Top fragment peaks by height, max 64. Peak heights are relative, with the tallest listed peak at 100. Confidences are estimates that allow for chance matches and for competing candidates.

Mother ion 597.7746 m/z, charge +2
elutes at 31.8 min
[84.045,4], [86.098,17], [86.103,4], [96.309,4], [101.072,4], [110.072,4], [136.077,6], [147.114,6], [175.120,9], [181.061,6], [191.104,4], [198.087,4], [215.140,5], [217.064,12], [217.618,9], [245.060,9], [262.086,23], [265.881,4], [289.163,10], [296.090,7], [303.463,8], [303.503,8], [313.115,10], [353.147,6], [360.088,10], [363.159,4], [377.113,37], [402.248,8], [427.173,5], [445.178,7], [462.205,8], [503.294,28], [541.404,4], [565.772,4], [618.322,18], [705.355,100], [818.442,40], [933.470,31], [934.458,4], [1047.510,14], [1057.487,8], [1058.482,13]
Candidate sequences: {"M[Oxidation]NDISDTINR": 0.99}
Modifications: oxidation on M1
Formula: C46H79N15O20S
Monoisotopic mass: 1193.5347 Da
Mass error: -0.0 ppm
Matched intensity: 71%
Bonds covered: 9 of 9
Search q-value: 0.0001
Protein's organism: Drosophila melanogaster
Measured neutral mass: 1193.535 Da
Order taken from the database: none
Peak assignments: y_1 (175.12) | y_2 (289.16) | y_3 (402.25) | y_4 (503.29) | y_5 (618.32) | y_6 (705.36) | y_7 (818.44) | y_8 (933.47) | y_9 (1047.51) | b_2 (262.09) | b_3 (377.11) | b_2-CH4SO (198.09) | b_2-NH3 (245.06) | b_3-CH4SO (313.12) | b_3-NH3 (360.09) | int. TI (215.14) | immonium L/I (86.10)

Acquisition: This one is from Drosophila melanogaster. Sample conditions: material: cultured cells; medium: Schneider's Drosophila medium; time: 48 h. The digesting enzyme was trypsin. Run on Q Exactive HF, fragmented with HCD.